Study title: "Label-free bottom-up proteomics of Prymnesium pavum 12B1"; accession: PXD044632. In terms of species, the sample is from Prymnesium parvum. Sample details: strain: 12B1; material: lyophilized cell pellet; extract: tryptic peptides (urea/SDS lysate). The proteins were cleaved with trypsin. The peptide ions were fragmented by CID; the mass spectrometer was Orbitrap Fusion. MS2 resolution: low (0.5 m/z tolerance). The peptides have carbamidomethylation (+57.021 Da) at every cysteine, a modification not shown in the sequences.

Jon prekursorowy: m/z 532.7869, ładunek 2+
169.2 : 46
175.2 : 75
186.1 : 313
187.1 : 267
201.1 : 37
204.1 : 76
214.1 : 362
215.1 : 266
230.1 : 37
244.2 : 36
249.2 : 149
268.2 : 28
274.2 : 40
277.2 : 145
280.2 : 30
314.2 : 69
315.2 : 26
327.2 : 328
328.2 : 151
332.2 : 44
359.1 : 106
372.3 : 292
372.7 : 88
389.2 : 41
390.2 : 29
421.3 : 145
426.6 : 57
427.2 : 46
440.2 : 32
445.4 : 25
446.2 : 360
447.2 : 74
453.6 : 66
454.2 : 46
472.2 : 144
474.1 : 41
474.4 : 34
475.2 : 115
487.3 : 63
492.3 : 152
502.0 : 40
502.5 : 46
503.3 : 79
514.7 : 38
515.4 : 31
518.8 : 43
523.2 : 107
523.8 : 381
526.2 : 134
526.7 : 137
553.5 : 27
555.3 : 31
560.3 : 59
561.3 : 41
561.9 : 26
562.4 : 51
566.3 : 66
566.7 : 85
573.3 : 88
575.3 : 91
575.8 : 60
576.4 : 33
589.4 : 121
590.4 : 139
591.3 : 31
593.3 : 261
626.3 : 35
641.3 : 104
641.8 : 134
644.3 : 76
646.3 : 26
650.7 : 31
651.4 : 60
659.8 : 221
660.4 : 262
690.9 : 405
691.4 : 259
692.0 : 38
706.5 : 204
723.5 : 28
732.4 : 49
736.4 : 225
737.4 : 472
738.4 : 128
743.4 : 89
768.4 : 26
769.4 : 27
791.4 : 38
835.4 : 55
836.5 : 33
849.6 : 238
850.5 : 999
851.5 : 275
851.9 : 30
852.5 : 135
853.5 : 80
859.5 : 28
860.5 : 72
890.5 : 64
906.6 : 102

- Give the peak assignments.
  175.2: y1 | 274.2: y2 | 421.3: y3 | 492.3: y4 | 593.3: y5 | 706.5: y6 | 835.4: y7 | 906.6: y8 | 230.1: b3 | 359.1: b4 | 472.2: b5 | 573.3: b6 | 644.3: b7 | 791.4: b8 | 890.5: b9 | 454.2: b5-H2O | 555.3: b6-H2O | 626.3: b7-H2O | 523.8: parent-H2O(2+) | 836.5: y7+i

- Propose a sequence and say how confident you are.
  - SAAELTAFVR: almost certain, 99%

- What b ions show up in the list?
  b3, b4, b5, b6, b7, b8 and b9.

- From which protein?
  Arf-GAP domain-containing protein (AB1Y20_005368, A0AB34J429), residues 324 to 333.

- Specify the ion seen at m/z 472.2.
  mz=472.2; ion=b5; description=the first 5 residues (SAAEL), charge 1+